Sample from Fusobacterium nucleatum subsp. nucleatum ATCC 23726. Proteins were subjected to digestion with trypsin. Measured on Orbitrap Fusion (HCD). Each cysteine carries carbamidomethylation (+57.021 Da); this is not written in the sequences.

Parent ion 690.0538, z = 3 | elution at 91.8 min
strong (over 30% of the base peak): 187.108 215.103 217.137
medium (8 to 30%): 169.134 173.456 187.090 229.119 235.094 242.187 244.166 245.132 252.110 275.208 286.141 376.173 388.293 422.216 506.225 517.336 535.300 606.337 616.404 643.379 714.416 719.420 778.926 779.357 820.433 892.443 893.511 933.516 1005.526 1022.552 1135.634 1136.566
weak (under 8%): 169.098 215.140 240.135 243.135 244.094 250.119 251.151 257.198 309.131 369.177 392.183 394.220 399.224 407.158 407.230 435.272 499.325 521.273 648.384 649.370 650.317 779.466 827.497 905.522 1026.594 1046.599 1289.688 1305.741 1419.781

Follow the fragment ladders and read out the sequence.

The precursor is at m/z 690.0538, its charge is 3+, and its neutral mass is 2067.140 Da.

y ions in order from the C-terminus, measured from water plus a proton (19.018):
y2 275.208: +256.190 = perhaps K + K
y3 388.293: +113.085 = L/I
y4 517.336: +129.043 = E
y5 616.404: +99.068 = V
y6 779.466: +163.062 = Y
y7 893.511: +114.045 = N
y8 1022.552: +129.041 = E
y9 1135.634: +113.082 = L/I
y11 1305.741: +170.107 = a gap, perhaps A + V, or G + L/I
y12 1419.781: +114.040 = N
Spacing between the final y ion and MH+: 648.37 = a gap (residues unknown)

b ions in order from the N-terminus, measured from a proton (1.007):
b2 215.103: +214.096 = a gap, perhaps D + V
b3 286.141: +71.038 = A
b4 399.224: +113.083 = L/I
b6 649.370: +250.146 = a gap, perhaps H + L/I
b8 820.433: +171.063 = a gap, perhaps G + N
b9 933.516: +113.083 = L/I
b10 1046.599: +113.083 = L/I
b12 1289.688: +243.089 = a gap, perhaps D + Q, or E + N, or G + W

From b 820.433, y 1305.741 and the neutral mass: 57.02 = G

These steps get as far as {214.096}AL{250.146}NGLLENYVEL{256.190}, leaving the gaps open. Leu and Ile weigh the same, so both are written L.

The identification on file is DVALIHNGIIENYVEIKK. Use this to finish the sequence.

DV weighs 214.095, for the gap of 214.096.
IH weighs 250.143, for the gap of 250.146.
KK weighs 256.190, for the gap of 256.190.
Calculated mass 2067.136 Da; observed 2067.140 Da.

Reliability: 0.99
Assignments: 187.11 is a2; 215.10 is b2; 215.14 is internal IE-CO; 229.12 is internal VE; 242.19 is internal IK; 243.14 is internal IE; 244.09 is internal EN; 251.15 is internal IH; 252.11 is internal HN; 257.20 is y2-H2O; 275.21 is y2; 286.14 is b3; 309.13 is internal HNG; 388.29 is y3; 392.18 is internal YVE; 399.22 is b4; 407.16 is internal ENY; 422.22 is internal IHNG; 435.27 is internal ALIH; 499.33 is y4-H2O; 506.23 is internal ENYV; 517.34 is y4; 616.40 is y5; 649.37 is b6; 778.93 is y13²⁺; 779.47 is y6; 820.43 is b8; 893.51 is y7; 905.52 is a9; 933.52 is b9; 1005.53 is y8-NH3; 1022.55 is y8; 1046.60 is b10; 1135.63 is y9; 1289.69 is b12; 1305.74 is y11; 1419.78 is y12
Further peaks fit a co-eluting peptide: IMMLLEENYPK, 2+, precursor 690.85. Ions: 244.17 is y2; 245.13 is b2; 376.17 is b3; 407.23 is y3; 521.27 is y4; 650.32 is y5; 779.36 is y6; 892.44 is y7; 1136.57 is y9